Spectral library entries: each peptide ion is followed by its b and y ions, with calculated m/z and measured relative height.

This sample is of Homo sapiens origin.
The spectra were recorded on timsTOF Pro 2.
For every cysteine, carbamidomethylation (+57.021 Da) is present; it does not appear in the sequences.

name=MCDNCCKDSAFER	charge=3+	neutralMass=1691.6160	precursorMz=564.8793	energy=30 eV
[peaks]
1) 292.078, 631 b2
2) 407.105, 171 b3
3) 451.230, 566 y3
4) 522.267, 763 y4
5) 586.745, 342 y9²⁺
6) 609.299, 342 y5
7) 643.766, 724 y10²⁺
8) 701.280, 763 y11²⁺
9) 724.326, 553 y6
10) 781.295, 1000 y12²⁺
11) 1012.452, 158 y8
//

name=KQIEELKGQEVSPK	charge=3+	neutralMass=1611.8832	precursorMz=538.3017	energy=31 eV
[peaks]
1) 244.166, 222 y2
2) 331.198, 1000 y3
3) 370.245, 528 b3
4) 430.266, 343 y4
5) 436.745, 213 y8²⁺
6) 493.287, 130 y9²⁺
7) 499.287, 204 b4
8) 557.809, 879 y10²⁺
9) 559.309, 231 y5
10) 622.330, 491 y11²⁺
11) 628.330, 278 b5
12) 678.872, 93 y12²⁺
13) 687.367, 93 y6
14) 733.896, 389 b13²⁺
15) 741.414, 407 b6
16) 744.389, 250 y7
17) 872.484, 500 y8
18) 1243.653, 454 y11
//

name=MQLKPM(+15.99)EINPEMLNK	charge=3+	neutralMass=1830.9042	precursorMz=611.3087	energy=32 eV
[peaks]
1) 260.106, 315 b2
2) 261.156, 877 y2
3) 366.191, 534 y6²⁺
4) 374.240, 1000 y3
5) 437.712, 384 b7²⁺
6) 505.280, 343 y4
7) 599.802, 534 b10²⁺
8) 634.323, 932 y5
9) 664.323, 932 b11²⁺
10) 666.320, 548 y11²⁺
11) 731.376, 699 y6
12) 845.419, 452 y7
13) 850.939, 438 y14²⁺
14) 874.416, 384 b7
15) 958.503, 301 y8
16) 987.500, 288 b8
17) 1087.545, 863 y9
18) 1101.543, 740 b9
//

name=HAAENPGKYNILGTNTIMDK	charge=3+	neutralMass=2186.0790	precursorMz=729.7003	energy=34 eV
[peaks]
1) 209.103, 645 b2
2) 339.154, 522 b7²⁺
3) 393.180, 1000 y3
4) 409.183, 456 b4
5) 484.733, 289 b9²⁺
6) 496.758, 511 y9²⁺
7) 506.264, 578 y4
8) 523.226, 589 b5
9) 541.754, 800 b10²⁺
10) 598.296, 144 b11²⁺
11) 607.312, 355 y5
12) 654.838, 222 b12²⁺
13) 677.300, 889 b7
14) 683.349, 556 b13²⁺
15) 721.355, 367 y6
16) 733.873, 422 b14²⁺
17) 805.395, 300 b8
18) 822.403, 433 y7
19) 832.937, 244 y15²⁺
20) 841.418, 244 b16²⁺
21) 879.424, 711 y8
22) 954.480, 133 y17²⁺
23) 968.458, 433 b9
24) 989.999, 433 y18²⁺
25) 992.508, 867 y9
26) 1020.994, 311 b19²⁺
27) 1025.517, 567 y19²⁺
28) 1105.592, 411 y10
29) 1195.585, 411 b11
30) 1219.635, 622 y11
31) 1365.691, 244 b13
32) 1382.698, 567 y12
//

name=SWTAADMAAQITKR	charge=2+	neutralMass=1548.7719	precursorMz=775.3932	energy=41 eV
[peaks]
1) 274.119, 428 b2
2) 303.214, 314 y2
3) 375.166, 196 b3
4) 404.262, 984 y3
5) 446.203, 381 b4
6) 517.241, 124 b5
7) 517.346, 57 y4
8) 632.267, 294 b6
9) 645.404, 206 y5
10) 716.441, 1000 y6
11) 763.308, 175 b7
12) 787.478, 402 y7
13) 834.345, 119 b8
14) 918.519, 242 y8
15) 1033.441, 232 b10
16) 1033.546, 340 y9
17) 1104.583, 593 y10
18) 1175.620, 459 y11
19) 1276.668, 438 y12
//

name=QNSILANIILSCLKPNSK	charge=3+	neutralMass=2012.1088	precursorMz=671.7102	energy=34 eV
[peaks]
1) 348.188, 486 y3
2) 445.241, 1000 y4
3) 467.245, 681 y8²⁺
4) 556.309, 306 b5
5) 573.336, 375 y5
6) 580.329, 750 y10²⁺
7) 686.420, 639 y6
8) 693.892, 181 y12²⁺
9) 785.953, 861 y14²⁺
10) 846.450, 556 y7
11) 933.482, 333 y8
12) 1046.566, 306 y9
13) 1159.650, 153 y10
14) 1272.734, 139 y11
15) 1386.777, 347 y12
16) 1457.814, 417 y13
//

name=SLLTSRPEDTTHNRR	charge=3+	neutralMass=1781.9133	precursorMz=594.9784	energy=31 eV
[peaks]
1) 291.665, 396 y4²⁺
2) 314.207, 302 b3
3) 331.220, 104 y2
4) 342.188, 365 y5²⁺
5) 392.712, 1000 y6²⁺
6) 445.263, 271 y3
7) 450.226, 604 y7²⁺
8) 514.747, 333 y8²⁺
9) 563.273, 917 y9²⁺
10) 582.322, 229 y4
11) 641.324, 344 y10²⁺
12) 658.388, 240 b6
13) 684.840, 104 y11²⁺
14) 726.857, 344 b13²⁺
15) 735.364, 479 y12²⁺
16) 784.417, 104 y6
17) 791.906, 115 y13²⁺
18) 804.908, 438 b14²⁺
19) 884.484, 104 b8
20) 999.511, 552 b9
21) 1125.540, 115 y9
//

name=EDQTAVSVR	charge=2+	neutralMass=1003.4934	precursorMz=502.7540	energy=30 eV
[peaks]
1) 274.187, 338 y2
2) 361.219, 754 y3
3) 373.135, 192 b3
4) 460.288, 1000 y4
5) 531.325, 469 y5
6) 632.373, 469 y6
7) 760.431, 85 y7
//

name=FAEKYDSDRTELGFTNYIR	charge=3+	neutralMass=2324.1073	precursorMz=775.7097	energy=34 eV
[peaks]
1) 348.155, 917 b3
2) 476.250, 569 b4
3) 492.269, 583 y8²⁺
4) 556.754, 681 b9²⁺
5) 565.309, 181 y4
6) 639.314, 750 b5
7) 666.357, 556 y5
8) 671.799, 1000 b11²⁺
9) 685.365, 861 y11²⁺
10) 728.341, 375 b12²⁺
11) 742.878, 944 y12²⁺
12) 754.341, 514 b6
13) 786.394, 625 y13²⁺
14) 813.425, 806 y6
15) 843.908, 361 y14²⁺
16) 870.447, 139 y7
17) 925.439, 1000 y15²⁺
18) 937.931, 139 b16²⁺
19) 956.400, 694 b8
20) 983.531, 319 y8
21) 989.487, 153 y16²⁺
22) 1054.008, 292 y17²⁺
23) 1089.527, 167 y18²⁺
24) 1213.621, 472 y10
25) 1342.591, 778 b11
//